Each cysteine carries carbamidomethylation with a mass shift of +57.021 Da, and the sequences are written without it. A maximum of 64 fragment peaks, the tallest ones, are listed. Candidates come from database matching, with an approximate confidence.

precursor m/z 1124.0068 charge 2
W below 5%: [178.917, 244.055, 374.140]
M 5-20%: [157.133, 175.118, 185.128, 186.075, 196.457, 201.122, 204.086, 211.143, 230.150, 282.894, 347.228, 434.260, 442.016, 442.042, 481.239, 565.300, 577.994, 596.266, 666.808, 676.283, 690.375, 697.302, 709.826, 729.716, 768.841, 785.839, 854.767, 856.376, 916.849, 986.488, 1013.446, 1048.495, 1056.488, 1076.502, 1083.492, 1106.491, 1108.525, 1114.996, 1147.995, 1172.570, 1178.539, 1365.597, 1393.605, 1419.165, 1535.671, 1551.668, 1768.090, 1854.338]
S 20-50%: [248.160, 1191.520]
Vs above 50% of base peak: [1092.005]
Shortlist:
- LAEQAERYDDMAAAM[Oxidation]MSVTK - probable, 85%
Molecular formula: C92H151N25O34S3
Precursor error: -1.2 ppm
Share of listed intensity explained: 50%
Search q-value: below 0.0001
Stretches of unproven order: L1-A2, E3-D9, M11-A12, T19-K20
Fragment matches:
* 1092.01 = precursor-CH4SO++
* 248.16 = y_2
* 1191.52 = b_10
* 434.26 = y_4
* 1393.61 = b_12
* 1535.67 = b_14
* 347.23 = y_3
* 1056.49 = y_10
* 1076.50 = b_9
* 697.30 = b_12++
* 157.13 = a_2
* 1115.00 = precursor-H2O++
* 230.15 = y_2-H2O
* 185.13 = b_2
* 596.27 = b_10++
* 565.30 = y_5

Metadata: The sample was prepared from Sparus aurata. Sample details: material: skin mucus; treatment: hypoxia. The sample was digested using trypsin. Measurements were performed with Q Exactive as the instrument.